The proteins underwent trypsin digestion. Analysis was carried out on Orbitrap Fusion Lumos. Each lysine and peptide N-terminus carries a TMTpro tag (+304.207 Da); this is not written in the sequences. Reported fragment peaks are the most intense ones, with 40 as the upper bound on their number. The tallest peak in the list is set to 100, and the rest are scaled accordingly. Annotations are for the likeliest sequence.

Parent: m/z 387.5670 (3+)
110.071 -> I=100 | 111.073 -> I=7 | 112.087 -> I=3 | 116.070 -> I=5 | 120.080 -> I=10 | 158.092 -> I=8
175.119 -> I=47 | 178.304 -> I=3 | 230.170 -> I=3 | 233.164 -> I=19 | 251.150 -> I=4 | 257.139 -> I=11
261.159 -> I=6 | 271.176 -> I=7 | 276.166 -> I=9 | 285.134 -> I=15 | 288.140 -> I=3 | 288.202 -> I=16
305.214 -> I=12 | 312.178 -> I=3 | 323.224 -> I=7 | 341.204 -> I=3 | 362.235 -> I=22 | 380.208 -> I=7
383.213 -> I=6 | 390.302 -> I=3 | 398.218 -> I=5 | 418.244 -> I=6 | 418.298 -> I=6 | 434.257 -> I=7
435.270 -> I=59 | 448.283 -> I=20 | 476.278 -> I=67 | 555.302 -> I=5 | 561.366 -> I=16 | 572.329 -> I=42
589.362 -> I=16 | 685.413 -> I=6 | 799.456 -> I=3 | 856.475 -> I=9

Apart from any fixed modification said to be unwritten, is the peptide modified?
Negative.

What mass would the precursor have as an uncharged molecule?
1159.679 Da, found by subtracting 1.00728 from the m/z and multiplying the difference by 3.

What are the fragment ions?
175.119 y1 | 288.202 y2 | 435.270 y3 | 572.329 y4 | 685.413 y5 | 799.456 y6 | 362.235 b1 | 476.278 b2 | 589.362 b3 | 158.092 y1-NH3 | 271.176 y2-NH3 | 418.244 y3-NH3 | 555.302 y4-NH3 | 448.283 a2 | 561.366 a3 | 233.164 int(FI-CO) | 251.150 int(LH) | 257.139 int(HF-CO) | 261.159 int(FI) | 285.134 int(HF) | 398.218 int(LHF) | 110.071 immonium H | 112.087 immonium R-NH3 | 120.080 immonium F | 305.214 intact tag | 111.073 immonium H iso1

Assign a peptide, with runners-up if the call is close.
GNLHFIR (99%)

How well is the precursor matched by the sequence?
The calculated m/z equals 387.5668; accordingly, the error equals +0.4 ppm.

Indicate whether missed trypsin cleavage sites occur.
None.